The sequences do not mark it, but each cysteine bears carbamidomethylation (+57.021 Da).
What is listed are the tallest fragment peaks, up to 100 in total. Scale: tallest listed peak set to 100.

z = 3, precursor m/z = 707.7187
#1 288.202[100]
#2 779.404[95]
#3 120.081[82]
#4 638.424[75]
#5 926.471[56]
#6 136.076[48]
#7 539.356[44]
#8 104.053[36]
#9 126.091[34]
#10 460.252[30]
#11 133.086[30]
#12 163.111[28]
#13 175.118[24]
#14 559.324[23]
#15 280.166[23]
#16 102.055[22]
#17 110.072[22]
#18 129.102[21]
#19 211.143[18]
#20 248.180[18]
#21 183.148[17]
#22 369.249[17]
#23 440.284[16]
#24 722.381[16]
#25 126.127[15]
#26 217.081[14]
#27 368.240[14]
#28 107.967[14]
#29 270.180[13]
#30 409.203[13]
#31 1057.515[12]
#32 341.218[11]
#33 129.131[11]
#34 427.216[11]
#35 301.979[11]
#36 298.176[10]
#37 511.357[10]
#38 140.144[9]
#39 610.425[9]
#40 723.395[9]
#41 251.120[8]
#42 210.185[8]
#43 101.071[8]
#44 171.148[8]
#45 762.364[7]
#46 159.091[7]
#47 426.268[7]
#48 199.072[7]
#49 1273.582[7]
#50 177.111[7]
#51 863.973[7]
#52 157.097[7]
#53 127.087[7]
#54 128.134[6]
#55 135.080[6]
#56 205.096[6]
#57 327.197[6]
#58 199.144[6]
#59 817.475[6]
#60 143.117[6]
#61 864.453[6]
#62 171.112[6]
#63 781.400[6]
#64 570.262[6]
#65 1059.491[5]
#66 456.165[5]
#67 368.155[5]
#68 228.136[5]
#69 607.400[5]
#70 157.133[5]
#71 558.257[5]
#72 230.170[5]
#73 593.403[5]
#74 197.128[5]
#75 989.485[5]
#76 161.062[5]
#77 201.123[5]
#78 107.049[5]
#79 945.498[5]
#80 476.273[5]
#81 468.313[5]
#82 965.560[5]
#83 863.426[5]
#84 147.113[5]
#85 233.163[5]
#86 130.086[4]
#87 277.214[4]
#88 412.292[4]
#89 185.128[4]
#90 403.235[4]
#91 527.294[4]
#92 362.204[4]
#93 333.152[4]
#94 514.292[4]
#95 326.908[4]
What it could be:
  VVK[Acetyl]GLVPLSEMFGYVGDLR (0.98)
Chemical formula: C98H157N23O27S
Theoretical neutral mass: 2120.1340 Da
Share of listed intensity explained: 72%
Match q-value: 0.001
Protein match: Elongation factor G 1 (fusA, P40173)
Location: 656-674
Annotation:
ion	m/z
y2	288.202
y7	779.404
immonium F	120.081
b6	638.424
y8	926.471
immonium Y	136.076
b5	539.356
immonium M	104.053
immonium K(ac)-NH3	126.091
y4	460.252
y1	175.118
y5	559.324
y5^2	280.166
immonium E	102.055
internal VG-CO	129.102
internal PL	211.143
internal PL-CO	183.148
b3	369.249
internal VK[Acetyl]GL	440.284
y6	722.381
internal SE	217.081
b7^2	368.240
b5^2	270.180
y9	1057.515
internal K[Acetyl]GL	341.218
internal PLSE	427.216
internal PLS	298.176
a5	511.357
a6	610.425
a2	171.148
y7-NH3	762.364
b4	426.268
internal SE-H2O	199.072
y11	1273.582
internal VG	157.097
internal FG	205.096
b2	199.144
immonium K(ac)	143.117
internal GL	171.112
internal K[Acetyl]G	228.136
internal PLSEM	558.257
internal VP	197.128
internal LS	201.123
b3^2	185.128
y3	403.235

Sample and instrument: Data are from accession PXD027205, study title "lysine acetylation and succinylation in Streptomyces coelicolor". The sample comes from Streptomyces coelicolor. Sample conditions: strain: M145; material: mycelium cells; medium: TSB with 50 mM glucose; time: log phase, 2 days. Peptides were produced with trypsin as the protease. Which instrument and fragmentation? Q Exactive HF-X and HCD.